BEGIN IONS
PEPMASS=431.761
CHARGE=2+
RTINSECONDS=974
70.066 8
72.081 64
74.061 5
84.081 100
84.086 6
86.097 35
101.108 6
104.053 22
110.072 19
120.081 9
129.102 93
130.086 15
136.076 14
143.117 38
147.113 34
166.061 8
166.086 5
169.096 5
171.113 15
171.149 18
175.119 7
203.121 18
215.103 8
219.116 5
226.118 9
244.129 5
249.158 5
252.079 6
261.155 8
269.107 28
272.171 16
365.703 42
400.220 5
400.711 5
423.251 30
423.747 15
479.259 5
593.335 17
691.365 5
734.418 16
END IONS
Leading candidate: KGVVAFNK [0.99]
Modifications: none; Calculated mass: 861.5072 Da; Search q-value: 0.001; Species: Psylliodes chrysocephalus; Observed mass: 861.507 Da; Stretches of unproven order: G2-V4, A5-F6
Fragment ions: {"immonium V": 72.08, "immonium K-NH3": 84.08, "a1": 101.11, "immonium F": 120.08, "y1-H2O": 129.10, "y1-NH3": 130.09, "y1": 147.11, "b2-NH3": 169.10, "y2-NH3": 244.13, "y2": 261.16, "precursor-NH3^2+": 423.25, "y4": 479.26, "y7": 734.42}

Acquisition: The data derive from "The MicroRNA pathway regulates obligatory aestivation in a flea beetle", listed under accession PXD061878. In terms of species, the sample is from Psylliodes chrysocephalus. The sample: material: whole body, adult females (pool of 4). Digestion enzyme: trypsin. Mass spectrometer Q Exactive, fragmentation HCD.